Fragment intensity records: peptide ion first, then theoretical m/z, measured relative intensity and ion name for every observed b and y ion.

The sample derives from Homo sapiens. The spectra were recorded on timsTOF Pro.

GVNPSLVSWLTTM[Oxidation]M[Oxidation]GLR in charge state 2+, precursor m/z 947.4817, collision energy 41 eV
667.377  100 "b7"
568.309  80 "b6"
1140.554  78 "y9"
740.343  75 "y6"
841.391  66 "y7"
271.140  62 "b3"
368.193  51 "b4"
639.295  50 "y5"
754.409  50 "b8"
954.475  46 "y8"
940.489  44 "b9"
1326.654  42 "y11"
455.225  41 "b5"
492.260  40 "y4"
1526.771  27 "y13"
1154.620  25 "b11"
1227.586  22 "y10"
1053.573  16 "b10"

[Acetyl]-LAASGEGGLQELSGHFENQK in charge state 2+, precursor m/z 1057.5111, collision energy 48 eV
859.406  100 "y7"
298.176  98 "b3"
1059.522  76 "y9"
275.171  62 "y2"
802.384  57 "y6"
227.139  52 "b2"
1543.750  47 "y14"
1188.564  45 "y10"
389.214  43 "y3"
442.230  43 "b5"
385.208  41 "b4"
628.294  41 "b7"
798.399  40 "b9"
946.438  37 "y8"
518.257  35 "y4"
571.272  34 "b6"
926.458  33 "b10"
1449.697  31 "b15"
665.325  30 "y5"
1316.623  27 "y11"
1055.500  24 "b11"
685.315  10 "b8"

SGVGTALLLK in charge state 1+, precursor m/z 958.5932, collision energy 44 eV
586.320  100 "b7"
812.488  47 "b9"
699.404  45 "b8"
473.235  44 "b6"
373.281  41 "y3"
658.450  34 "y6"
557.402  32 "y5"
486.365  30 "y4"

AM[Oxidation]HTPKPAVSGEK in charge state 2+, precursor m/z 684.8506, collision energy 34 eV
356.139  100 "b3"
912.515  81 "y9"
457.186  73 "b4"
590.314  67 "y6"
420.209  60 "y4"
333.177  55 "y3"
687.367  53 "y7"
1150.621  46 "y11"
1013.563  42 "y10"
519.277  37 "y5"
1036.524  32 "b10"
850.424  31 "b8"
1222.589  17 "b12"